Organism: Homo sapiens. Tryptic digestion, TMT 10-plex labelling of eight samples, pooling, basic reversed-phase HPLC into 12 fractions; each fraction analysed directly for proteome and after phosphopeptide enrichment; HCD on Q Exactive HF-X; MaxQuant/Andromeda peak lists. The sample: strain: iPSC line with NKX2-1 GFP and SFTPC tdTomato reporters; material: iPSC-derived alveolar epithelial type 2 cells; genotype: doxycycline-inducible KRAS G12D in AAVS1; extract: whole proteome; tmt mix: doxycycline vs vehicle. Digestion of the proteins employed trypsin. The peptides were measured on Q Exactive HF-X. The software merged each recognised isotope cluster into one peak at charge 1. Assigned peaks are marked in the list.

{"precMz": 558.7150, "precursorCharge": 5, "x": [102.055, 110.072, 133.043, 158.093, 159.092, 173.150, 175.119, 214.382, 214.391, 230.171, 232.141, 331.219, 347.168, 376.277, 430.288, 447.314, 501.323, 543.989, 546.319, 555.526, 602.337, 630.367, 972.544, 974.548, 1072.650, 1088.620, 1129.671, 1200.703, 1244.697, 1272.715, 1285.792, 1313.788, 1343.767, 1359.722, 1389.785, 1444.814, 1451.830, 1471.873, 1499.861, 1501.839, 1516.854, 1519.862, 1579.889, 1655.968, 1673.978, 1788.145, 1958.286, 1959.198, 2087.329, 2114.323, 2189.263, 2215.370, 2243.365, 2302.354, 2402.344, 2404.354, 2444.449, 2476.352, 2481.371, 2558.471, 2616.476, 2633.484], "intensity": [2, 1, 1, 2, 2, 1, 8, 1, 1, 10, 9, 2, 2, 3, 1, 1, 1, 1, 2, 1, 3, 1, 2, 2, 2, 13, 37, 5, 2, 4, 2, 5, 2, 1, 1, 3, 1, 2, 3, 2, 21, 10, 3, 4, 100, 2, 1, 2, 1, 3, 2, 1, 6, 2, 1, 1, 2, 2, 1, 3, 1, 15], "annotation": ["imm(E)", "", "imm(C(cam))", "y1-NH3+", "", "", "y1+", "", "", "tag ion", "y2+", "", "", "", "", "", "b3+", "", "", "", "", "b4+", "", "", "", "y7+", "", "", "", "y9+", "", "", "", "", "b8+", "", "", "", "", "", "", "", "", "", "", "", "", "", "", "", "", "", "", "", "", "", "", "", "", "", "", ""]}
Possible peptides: {"[+229.1629]-GITEEC[+57.0215]LK[+229.1629]QPSLEQK[+229.1629]EGR": "fairly high"}
Chemical formula: C111[13C]12H208N29[15N]3O38S | Precursor error: +0.9 ppm | Matched intensity: 16% | Bond coverage: 7 of 17 | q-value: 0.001 | Organism: Homo sapiens | Order not shown by the fragments: G1-T3, E5-K8, P10-S11, L12-E16